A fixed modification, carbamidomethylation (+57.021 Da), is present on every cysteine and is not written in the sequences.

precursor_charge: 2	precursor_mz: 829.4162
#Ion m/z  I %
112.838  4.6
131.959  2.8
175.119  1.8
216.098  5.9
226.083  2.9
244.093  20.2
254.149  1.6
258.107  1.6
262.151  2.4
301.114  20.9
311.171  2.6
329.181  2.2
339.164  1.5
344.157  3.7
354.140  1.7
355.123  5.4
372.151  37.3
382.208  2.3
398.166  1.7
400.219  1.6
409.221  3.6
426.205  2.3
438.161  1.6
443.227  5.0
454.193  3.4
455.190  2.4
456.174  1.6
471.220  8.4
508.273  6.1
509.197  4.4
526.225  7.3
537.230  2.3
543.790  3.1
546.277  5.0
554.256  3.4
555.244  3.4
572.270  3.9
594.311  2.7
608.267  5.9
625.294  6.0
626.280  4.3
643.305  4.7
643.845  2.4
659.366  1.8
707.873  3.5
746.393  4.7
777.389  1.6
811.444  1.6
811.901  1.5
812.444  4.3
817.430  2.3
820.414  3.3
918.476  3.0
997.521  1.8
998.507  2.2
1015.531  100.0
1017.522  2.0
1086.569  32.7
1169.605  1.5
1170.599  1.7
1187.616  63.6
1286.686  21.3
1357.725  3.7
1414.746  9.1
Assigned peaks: 175.119 = y1 +R, 262.151 = y2 +S, 409.221 = y3 +F, 546.277 = y4 +H, 659.366 = y5 +L, 746.393 = y6 +S, 817.430 = y7 +A, 918.476 = y8 +T, 1015.531 = y9 +P, 508.273 = y9²⁺, 1086.569 = y10 +A, 543.790 = y10²⁺, 1187.616 = y11 +T, 594.311 = y11²⁺, 1286.686 = y12 +V, 643.845 = y12²⁺, 1357.725 = y13 +A, 1414.746 = y14 +G, 707.873 = y14²⁺, 244.093 = b2 +NE, 301.114 = b3 +G, 372.151 = b4 +A, 471.220 = b5 +V, 572.270 = b6 +T, 643.305 = b7 +A, 997.521 = y9-H2O, 998.507 = y9-NH3, 1169.605 = y11-H2O, 1170.599 = y11-NH3, 226.083 = b2-H2O, 354.140 = b4-H2O, 355.123 = b4-NH3, 454.193 = b5-NH3, 554.256 = b6-H2O, 555.244 = b6-NH3, 625.294 = b7-H2O, 626.280 = b7-NH3, 216.098 = a2, 344.157 = a4, 443.227 = a5, 820.414 = precursor-H2O²⁺, 258.107 = internal-EGA, 329.181 = internal-GAVT
Shortlist:
1. NEGAVTAPTASLHFSR, very high, 99%
Chemical formula: C71H112N22O24 | Error: -2.5 ppm | Observed mass: 1656.818 Da | Order not fixed by the main ion series: N1-E2

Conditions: Enzyme: trypsin. These are HCD spectra acquired on Orbitrap Exploris 480.